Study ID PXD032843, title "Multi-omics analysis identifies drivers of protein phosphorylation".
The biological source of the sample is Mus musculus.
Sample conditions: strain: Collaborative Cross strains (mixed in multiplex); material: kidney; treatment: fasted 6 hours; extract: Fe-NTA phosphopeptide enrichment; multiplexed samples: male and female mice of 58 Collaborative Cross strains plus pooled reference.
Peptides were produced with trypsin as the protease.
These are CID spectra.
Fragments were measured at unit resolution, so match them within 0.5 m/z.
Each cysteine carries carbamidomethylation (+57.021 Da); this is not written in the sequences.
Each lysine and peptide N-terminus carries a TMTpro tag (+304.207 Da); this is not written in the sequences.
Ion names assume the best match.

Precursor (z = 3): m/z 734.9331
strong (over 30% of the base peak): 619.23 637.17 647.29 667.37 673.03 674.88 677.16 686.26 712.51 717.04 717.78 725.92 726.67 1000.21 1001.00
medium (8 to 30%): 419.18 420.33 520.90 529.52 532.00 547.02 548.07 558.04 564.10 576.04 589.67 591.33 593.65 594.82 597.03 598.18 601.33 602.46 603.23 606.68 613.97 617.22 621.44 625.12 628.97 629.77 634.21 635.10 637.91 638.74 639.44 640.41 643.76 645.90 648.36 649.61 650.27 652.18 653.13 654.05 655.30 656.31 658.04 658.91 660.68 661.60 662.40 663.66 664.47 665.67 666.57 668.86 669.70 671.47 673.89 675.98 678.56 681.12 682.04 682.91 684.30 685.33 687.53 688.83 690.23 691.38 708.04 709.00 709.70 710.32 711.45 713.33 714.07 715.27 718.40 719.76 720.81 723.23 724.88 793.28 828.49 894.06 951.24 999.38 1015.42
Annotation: 419.18 = y3 +EDR; 619.23 = y5 +AE; 420.33 = b1 +D; 650.27 = b3 +DD; 828.49 = b12++
Possible peptides:
- DDDDDDDDDDEAEEDR (prob. 90%)
Calculated monoisotopic mass: 2201.7801 Da
Matched intensity: 4%
Bond coverage: 5 of 15
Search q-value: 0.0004
From protein: HCLS1-associated protein X-1 (Hax1, O35387)
Location: 30-45
Protein's organism: Mus musculus
Measured neutral mass: 2201.777 Da
Order not fixed by the main ion series: D4-E11, E14-R16